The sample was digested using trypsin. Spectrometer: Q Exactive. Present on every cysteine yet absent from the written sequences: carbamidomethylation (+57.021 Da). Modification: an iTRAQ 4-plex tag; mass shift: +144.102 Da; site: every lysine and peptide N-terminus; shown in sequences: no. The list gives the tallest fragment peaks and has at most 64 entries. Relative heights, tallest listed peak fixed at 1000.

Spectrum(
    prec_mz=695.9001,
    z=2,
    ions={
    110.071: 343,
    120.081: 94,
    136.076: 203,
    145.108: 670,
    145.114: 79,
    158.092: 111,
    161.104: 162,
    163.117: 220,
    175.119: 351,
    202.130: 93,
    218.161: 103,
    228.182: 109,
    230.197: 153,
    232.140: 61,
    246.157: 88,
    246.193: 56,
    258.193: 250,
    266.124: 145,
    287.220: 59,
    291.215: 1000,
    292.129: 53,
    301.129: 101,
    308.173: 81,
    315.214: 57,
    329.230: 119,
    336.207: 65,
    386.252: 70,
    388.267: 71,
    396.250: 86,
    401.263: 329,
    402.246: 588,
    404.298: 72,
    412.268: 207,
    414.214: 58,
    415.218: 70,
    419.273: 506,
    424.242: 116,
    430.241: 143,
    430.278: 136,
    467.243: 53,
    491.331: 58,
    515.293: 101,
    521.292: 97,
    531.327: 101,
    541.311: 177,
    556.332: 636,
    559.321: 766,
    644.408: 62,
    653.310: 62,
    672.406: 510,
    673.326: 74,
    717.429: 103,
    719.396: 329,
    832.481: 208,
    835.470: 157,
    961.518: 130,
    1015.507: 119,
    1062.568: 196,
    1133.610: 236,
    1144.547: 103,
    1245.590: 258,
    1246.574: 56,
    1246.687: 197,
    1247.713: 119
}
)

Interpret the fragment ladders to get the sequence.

Neutral precursor mass: 1389.786 Da, from m/z 695.9001 at charge 2+.

From a start of water plus a proton (19.018), the y ions read from the C-terminal end:
y1 291.215: +272.197 = K(+144.10)
y2 419.273: +128.058 = Q
y3 556.332: +137.059 = H
y4 719.396: +163.064 = Y
y5 832.481: +113.085 = L/I
y6 961.518: +129.037 = E
y7 1062.568: +101.050 = T
y8 1133.610: +71.042 = A
Remainder from the last y ion to MH+: 257.18 = L/I with the terminal +144.10

Stepping through the b ions from the N-terminus, beginning from a proton (1.007):
b1 258.193: +257.186 = L/I with the terminal +144.10
b2 329.230: +71.037 = A
b3 430.278: +101.048 = T
b4 559.321: +129.043 = E
b5 672.406: +113.085 = L/I
b6 835.470: +163.064 = Y
Between the last b ion and the whole peptide (MH+ - H2O): 537.31 = an open gap

The peptide in the match is LATELYHQK, at 1389.786 Da by calculation. The steps do not tell L from I, so the letters chosen there are not shown by the ladders.

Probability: 99%
Peak annotations: 291.215: y1, 419.273: y2, 556.332: y3, 719.396: y4, 832.481: y5, 961.518: y6, 1062.568: y7, 1133.610: y8, 258.193: b1, 329.230: b2, 430.278: b3, 559.321: b4, 672.406: b5, 835.470: b6, 401.263: y2-H2O, 402.246: y2-NH3, 412.268: b3-H2O, 541.311: b4-H2O, 230.197: a1, 531.327: a4, 644.408: a5, 266.124: int HQ, 301.129: int YH, 414.214: int LYH, 415.218: int ATEL, 110.071: immonium H, 136.076: immonium Y, 145.108: intact tag